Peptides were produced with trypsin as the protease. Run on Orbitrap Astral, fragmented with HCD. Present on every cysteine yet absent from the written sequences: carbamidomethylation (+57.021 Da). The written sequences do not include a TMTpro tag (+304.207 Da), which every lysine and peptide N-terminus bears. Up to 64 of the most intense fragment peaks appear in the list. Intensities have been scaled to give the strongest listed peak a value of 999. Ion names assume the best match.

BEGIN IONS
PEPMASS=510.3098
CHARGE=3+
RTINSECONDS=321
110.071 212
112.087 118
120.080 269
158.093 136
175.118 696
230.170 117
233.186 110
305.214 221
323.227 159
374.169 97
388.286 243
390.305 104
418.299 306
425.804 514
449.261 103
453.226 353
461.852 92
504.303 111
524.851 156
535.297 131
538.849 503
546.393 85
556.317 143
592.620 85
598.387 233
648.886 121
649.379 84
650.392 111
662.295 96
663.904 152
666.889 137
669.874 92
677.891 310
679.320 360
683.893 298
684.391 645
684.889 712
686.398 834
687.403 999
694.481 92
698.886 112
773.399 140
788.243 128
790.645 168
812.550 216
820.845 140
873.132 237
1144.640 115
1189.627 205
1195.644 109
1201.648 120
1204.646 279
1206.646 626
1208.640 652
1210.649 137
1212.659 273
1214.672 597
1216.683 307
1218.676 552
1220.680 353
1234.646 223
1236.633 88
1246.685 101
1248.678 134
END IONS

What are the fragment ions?
175.118 is y1 +R; 453.226 is y3 +FM; 679.320 is y5 +PE; 556.317 is y6^2+ +K; 418.299 is b1 +L; 425.804 is b2^2+ +K; 538.849 is b4^2+ +PE; 158.093 is y1-NH3; 662.295 is y5-NH3; 390.305 is a1; 504.303 is prec-H2O^3+; 374.169 is internal PEF; 112.087 is imm(R-NH3); 120.080 is imm(F); 305.214 is whole tag

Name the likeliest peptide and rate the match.
* LKPEFMR, good

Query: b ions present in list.
b1, b2 and b4.

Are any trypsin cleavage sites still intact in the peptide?
None present.

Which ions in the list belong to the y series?
y1, y3, y5 and y6.